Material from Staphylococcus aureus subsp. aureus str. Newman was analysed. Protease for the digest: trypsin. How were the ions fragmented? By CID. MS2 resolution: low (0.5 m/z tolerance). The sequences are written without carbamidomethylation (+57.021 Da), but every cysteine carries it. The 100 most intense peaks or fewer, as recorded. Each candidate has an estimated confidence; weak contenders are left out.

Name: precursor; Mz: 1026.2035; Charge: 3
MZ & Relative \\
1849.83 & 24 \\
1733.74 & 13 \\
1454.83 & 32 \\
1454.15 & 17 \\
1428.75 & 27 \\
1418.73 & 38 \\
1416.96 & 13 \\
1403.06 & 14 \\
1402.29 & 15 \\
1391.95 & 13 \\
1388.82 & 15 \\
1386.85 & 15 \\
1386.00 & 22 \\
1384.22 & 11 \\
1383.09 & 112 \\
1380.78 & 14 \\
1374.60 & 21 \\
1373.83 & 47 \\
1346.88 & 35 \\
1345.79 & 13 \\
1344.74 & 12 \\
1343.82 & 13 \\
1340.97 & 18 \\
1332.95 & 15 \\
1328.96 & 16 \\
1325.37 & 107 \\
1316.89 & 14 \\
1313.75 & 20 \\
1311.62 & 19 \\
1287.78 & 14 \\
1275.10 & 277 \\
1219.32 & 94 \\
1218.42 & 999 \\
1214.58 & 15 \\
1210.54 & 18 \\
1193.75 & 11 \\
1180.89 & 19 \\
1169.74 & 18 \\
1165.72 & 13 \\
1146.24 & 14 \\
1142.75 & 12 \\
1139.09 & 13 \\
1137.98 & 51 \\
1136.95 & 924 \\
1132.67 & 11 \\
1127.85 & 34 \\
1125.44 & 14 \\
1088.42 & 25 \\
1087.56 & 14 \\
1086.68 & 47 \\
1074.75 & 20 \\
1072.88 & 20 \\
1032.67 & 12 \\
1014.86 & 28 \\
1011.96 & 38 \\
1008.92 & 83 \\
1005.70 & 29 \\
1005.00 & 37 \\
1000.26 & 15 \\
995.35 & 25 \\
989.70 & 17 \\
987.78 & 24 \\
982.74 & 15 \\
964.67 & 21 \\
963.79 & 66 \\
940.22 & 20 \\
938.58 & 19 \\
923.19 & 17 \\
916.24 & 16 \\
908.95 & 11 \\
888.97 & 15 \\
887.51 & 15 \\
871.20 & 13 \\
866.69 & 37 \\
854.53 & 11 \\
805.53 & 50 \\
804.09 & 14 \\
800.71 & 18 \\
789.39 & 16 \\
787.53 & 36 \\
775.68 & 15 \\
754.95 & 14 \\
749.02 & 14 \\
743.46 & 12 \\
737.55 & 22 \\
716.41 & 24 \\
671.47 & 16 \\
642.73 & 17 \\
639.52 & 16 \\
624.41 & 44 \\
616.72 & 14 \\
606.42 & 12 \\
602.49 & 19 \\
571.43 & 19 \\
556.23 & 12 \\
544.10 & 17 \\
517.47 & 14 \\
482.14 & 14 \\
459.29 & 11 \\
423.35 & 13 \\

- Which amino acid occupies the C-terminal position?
  K, lysine.

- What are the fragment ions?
  624.41 [b7-H2O] | 787.53 [b8-H2O] | 805.53 [b8] | 1005.70 [y17-H2O 2+] | 1014.86 [y17 2+] | 1086.68 [y9] | 1087.56 [y9 isotope] | 1088.42 [y18 2+] | 1136.95 [y19 2+] | 1218.42 [y20 2+] | 1275.10 [y21 2+ or b23-H2O 2+] | 1325.37 [y22 2+] | 1373.83 [y23-H2O 2+] | 1383.09 [y23 2+] | 1386.00 [y11] | 1386.85 [y11 isotope]

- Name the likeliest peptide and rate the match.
  VAAADTIYPFTQAENVWLPNK[Label:13C(6)15N(2)]NDIIEK[Label:13C(6)15N(2)]
How sure: firm
Alternative assignments: none in contention

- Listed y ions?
  y9, y11, y17, y18, y19, y20, y22 and y23.

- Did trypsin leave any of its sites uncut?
  No missed sites.